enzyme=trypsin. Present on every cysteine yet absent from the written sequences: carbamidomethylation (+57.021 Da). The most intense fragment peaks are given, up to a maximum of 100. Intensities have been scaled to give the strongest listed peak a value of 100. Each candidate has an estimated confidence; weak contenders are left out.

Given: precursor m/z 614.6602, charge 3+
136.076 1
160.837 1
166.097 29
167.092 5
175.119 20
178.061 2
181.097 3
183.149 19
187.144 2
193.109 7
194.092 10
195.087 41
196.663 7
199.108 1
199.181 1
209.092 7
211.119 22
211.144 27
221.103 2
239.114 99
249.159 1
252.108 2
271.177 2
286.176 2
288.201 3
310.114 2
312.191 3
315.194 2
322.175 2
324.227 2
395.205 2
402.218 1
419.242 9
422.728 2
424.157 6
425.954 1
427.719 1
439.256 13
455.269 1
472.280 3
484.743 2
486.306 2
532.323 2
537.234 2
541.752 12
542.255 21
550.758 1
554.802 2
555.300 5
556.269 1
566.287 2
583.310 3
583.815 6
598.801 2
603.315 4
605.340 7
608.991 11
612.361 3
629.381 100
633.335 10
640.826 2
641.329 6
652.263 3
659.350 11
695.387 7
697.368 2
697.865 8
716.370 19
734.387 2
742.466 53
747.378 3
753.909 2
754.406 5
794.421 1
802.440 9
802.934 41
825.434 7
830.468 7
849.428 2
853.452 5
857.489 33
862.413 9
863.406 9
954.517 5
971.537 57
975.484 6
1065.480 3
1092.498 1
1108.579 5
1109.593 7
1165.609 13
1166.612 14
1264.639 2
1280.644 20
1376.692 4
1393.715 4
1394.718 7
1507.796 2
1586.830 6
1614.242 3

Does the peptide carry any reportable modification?
No.

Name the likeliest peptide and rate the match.
HTPLIDGHNDLPIMLR
Reliability: firm, 99%
Runners-up: none close

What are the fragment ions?
  175.119 y1
  288.201 y2
  419.242 y3
  532.323 y4
  629.381 y5
  315.194 y5²⁺
  742.466 y6
  857.489 y7
  971.537 y8
  1108.579 y9
  554.802 y9²⁺
  1165.609 y10
  583.310 y10²⁺
  1280.644 y11
  640.826 y11²⁺
  1393.715 y12
  697.368 y12²⁺
  753.909 y13²⁺
  802.440 y14²⁺
  239.114 b2
  734.387 b7
  550.758 b10²⁺
  271.177 y2-NH3
  402.218 y3-NH3
  612.361 y5-NH3
  954.517 y8-NH3
  1376.692 y12-NH3
  1586.830 y14-NH3
  221.103 b2-H2O
  659.350 b6-H2O
  716.370 b7-H2O
  541.752 b10-H2O²⁺
  542.255 b10-NH3²⁺
  825.434 b15-H2O²⁺
  211.119 a2
  608.991 precursor-NH3³⁺
  167.092 internal GH-CO
  181.097 internal TP-H2O
  183.149 internal PL-CO
  195.087 internal GH
  199.108 internal TP
  211.144 internal PL
  252.108 internal HN
  310.114 internal DGH
  312.191 internal TPL
  324.227 internal PLI
  424.157 internal DGHN
  439.256 internal PLID
  455.269 internal LPIM
  633.335 internal PLIDGH
  1166.612 y10 isotope

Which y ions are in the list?
y1, y2, y3, y4, y5, y6, y7, y8, y9, y10, y11, y12, y13 and y14.